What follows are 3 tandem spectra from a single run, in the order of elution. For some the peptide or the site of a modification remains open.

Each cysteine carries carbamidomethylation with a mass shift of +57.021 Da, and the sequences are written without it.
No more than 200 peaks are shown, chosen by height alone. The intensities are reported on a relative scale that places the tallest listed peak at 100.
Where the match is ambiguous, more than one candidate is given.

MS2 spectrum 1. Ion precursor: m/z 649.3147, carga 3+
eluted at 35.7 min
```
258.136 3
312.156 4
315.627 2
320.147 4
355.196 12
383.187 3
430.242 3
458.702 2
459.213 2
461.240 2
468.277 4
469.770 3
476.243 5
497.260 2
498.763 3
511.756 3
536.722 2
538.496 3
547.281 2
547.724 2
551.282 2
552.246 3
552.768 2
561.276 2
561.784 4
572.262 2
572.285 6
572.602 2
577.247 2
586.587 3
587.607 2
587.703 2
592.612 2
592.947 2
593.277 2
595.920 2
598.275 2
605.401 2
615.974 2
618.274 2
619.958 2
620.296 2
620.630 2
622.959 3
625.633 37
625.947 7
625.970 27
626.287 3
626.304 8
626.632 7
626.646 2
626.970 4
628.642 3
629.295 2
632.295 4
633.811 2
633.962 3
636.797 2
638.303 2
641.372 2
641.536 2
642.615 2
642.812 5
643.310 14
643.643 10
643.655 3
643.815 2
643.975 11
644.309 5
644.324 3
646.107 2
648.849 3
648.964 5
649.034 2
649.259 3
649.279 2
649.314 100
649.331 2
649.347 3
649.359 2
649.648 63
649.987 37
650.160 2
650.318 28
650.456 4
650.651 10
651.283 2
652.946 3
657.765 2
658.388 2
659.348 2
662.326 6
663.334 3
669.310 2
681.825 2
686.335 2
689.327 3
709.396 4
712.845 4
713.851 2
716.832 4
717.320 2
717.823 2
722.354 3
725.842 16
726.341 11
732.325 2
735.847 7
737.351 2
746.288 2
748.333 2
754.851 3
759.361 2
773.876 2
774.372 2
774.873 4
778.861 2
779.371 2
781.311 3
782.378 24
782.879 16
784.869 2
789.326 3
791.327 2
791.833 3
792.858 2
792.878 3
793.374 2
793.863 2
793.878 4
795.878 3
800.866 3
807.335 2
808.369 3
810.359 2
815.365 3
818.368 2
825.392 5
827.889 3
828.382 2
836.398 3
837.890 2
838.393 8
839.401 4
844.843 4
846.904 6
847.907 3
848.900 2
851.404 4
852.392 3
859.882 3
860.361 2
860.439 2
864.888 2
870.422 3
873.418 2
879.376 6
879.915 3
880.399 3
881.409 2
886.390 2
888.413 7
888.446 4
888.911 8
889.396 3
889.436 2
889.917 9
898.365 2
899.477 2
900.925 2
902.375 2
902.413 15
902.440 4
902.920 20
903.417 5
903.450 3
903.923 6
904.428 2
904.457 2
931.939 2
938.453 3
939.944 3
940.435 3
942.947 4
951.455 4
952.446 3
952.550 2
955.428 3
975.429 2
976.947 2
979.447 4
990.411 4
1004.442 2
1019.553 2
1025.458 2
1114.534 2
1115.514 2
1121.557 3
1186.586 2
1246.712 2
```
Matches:
#1 AVT(-18.01)ELGRPDAEYWNSQK: strong
Matched intensity: 42%; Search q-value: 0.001
Fragment annotation: 312.156 = VT(-18.01)E internal, 355.196 = b7 2+, 383.187 = b4, 459.213 = y4-NH3, 461.240 = b9 2+, 476.243 = y4, 552.768 = b11-NH3 2+, 561.276 = b11 2+, 592.612 = y15 3+, 592.947 = y15 3+ iso1, 593.277 = y15 3+ iso2, 625.633 = y16 3+, 625.970 = y16 3+ iso1, 626.304 = y16 3+ iso2, 633.811 = b12-H2O 2+, 642.812 = b12 2+, 643.310 = prec-H2O 3+, 643.643 = prec-H2O 3+ iso1, 643.655 = prec-NH3 3+, 643.975 = prec-H2O 3+ iso2, 644.309 = prec-H2O 3+ iso3, 644.324 = y5-H2O, 649.314 = prec 3+, 662.326 = y5, 663.334 = y5 iso1, 709.396 = b7, 716.832 = y12-H2O 2+, 717.320 = y12-NH3 2+, 717.823 = y12-NH3 2+ iso1, 725.842 = y12 2+, 726.341 = y12 2+ iso1, 735.847 = b13 2+, 773.876 = y13-NH3 2+, 774.372 = y13-NH3 2+ iso1, 782.378 = y13 2+, 782.879 = y13 2+ iso1, 792.878 = b14 2+, 793.374 = b14 2+ iso1, 808.369 = y6-NH3, 825.392 = y6, 827.889 = b15-NH3 2+, 836.398 = b15 2+, 837.890 = y14-H2O 2+, 838.393 = y14-NH3 2+, 846.904 = y14 2+, 879.915 = y15-NH3 2+, 888.413 = y15 2+, 888.911 = y15 2+ iso1, 1025.458 = y8, 1121.557 = b11

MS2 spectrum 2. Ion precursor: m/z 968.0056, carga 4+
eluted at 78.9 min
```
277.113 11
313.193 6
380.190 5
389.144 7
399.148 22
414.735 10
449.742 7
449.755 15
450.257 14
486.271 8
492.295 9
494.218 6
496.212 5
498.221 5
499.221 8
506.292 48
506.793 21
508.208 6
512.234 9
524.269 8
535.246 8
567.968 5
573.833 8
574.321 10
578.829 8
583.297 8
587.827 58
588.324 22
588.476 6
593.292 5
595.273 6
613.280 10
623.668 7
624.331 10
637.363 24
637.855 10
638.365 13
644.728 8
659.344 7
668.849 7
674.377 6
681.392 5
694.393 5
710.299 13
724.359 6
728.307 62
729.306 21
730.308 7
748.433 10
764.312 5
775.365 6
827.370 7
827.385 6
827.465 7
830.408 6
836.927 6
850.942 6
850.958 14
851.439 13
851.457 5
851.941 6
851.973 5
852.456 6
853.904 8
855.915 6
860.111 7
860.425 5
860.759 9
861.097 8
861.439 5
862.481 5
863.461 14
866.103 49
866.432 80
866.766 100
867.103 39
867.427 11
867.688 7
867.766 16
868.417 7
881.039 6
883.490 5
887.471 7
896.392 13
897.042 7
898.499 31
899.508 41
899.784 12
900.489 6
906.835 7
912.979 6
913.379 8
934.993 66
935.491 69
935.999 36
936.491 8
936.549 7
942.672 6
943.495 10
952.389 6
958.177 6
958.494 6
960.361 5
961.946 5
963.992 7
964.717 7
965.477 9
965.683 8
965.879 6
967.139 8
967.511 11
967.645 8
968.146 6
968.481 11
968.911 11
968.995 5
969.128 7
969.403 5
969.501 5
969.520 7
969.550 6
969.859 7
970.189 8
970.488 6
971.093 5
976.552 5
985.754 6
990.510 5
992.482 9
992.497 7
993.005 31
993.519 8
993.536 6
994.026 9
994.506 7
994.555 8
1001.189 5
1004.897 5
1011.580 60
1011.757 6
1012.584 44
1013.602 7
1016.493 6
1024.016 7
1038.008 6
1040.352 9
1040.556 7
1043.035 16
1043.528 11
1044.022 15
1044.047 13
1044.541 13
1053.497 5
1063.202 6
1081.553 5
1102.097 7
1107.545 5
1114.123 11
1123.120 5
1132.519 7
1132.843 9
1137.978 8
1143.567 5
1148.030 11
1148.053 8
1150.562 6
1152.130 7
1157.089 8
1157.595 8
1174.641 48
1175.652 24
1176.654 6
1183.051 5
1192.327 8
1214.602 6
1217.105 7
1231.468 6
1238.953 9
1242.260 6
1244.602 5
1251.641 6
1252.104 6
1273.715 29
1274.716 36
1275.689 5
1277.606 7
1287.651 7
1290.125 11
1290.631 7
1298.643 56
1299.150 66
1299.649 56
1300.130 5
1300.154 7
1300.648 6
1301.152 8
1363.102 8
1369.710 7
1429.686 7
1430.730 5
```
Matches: unknown

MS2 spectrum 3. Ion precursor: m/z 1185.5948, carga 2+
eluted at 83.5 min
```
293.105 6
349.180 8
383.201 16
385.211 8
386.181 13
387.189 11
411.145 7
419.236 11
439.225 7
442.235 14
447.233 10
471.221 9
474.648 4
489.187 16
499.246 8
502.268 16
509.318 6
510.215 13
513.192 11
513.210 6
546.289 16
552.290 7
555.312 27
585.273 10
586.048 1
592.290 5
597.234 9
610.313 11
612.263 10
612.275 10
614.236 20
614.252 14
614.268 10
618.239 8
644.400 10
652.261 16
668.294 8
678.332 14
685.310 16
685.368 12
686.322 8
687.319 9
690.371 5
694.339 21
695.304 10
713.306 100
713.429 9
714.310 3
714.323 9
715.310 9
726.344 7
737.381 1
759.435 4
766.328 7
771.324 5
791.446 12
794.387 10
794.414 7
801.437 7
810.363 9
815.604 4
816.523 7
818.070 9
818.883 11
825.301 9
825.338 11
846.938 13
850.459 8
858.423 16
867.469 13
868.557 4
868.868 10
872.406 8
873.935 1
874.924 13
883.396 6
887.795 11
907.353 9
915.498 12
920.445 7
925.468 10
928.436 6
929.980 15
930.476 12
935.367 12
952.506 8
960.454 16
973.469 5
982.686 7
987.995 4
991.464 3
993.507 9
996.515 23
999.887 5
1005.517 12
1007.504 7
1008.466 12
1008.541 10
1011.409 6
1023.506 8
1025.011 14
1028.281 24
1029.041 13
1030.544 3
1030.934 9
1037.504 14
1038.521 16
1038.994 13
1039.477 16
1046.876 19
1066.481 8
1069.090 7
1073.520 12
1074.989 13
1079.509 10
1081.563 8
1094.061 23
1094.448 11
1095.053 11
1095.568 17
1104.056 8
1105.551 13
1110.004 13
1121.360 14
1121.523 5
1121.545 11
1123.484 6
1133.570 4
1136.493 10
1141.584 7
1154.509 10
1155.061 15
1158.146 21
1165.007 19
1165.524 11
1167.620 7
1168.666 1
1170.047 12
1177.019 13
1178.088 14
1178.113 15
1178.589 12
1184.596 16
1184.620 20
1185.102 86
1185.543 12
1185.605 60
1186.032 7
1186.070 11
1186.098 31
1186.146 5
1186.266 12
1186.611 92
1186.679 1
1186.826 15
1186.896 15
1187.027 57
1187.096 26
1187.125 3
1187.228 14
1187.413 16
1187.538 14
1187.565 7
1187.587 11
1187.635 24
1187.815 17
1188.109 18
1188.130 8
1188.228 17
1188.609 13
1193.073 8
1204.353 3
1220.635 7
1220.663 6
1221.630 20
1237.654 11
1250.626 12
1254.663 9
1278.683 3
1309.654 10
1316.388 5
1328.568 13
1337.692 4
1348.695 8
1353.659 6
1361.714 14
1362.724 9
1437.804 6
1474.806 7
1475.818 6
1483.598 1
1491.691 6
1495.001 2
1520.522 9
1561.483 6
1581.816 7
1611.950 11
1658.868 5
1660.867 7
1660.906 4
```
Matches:
#1 GYYEVTPPTLVQTQVEGGATLF: strong
Matched intensity: 8%; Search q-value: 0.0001; Protein's organism: Homo sapiens
Fragment annotation: 513.192 = b4, 612.263 = b5, 694.339 = y7, 695.304 = b6-H2O, 713.306 = b6, 714.310 = b6 iso1, 810.363 = b7, 1008.466 = b9, 1121.545 = b10

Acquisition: The analysed material came from Homo sapiens. Sample details: material: esophagogastric junction tissue. Digestion protease: trypsin. The data come from autoflex.